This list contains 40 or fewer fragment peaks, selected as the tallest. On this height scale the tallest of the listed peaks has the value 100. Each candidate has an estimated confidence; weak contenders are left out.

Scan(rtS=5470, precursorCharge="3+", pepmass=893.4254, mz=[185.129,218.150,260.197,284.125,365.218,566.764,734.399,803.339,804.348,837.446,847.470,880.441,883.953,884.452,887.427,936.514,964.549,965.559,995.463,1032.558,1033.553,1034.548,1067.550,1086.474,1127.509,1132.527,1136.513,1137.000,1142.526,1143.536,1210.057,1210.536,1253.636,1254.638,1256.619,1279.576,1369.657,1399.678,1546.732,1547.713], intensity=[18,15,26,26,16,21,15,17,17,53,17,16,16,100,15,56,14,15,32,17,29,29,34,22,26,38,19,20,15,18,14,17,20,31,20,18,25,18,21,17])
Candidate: [+27.9949]-LVRPEVDVMC[+57.0215]TAFHDNEETFLK (prob. 25%); else something else (prob. 75%)
Fragment annotation:
936.514 → b8+
837.446 → b7+
1132.527 → y9+
1067.550 → b9+
995.463 → y8+
260.197 → y2+
1127.509 → b19-H2O++
566.764 → y9++
1546.732 → b13+
1136.513 → b19++
1279.576 → y10+
1399.678 → b12+
1210.536 → b10-NH3+
880.441 → y7+
887.427 → precursor-H2O+++
1210.057 → b20++

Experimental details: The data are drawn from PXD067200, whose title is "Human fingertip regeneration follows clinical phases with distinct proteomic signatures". The sample was sourced from Homo sapiens. Recorded for this sample: material: wound fluid; clinical group: fingertip amputation wound; treatment: silicone finger cap. Digestion was done with trypsin. Which instrument? Q Exactive HF.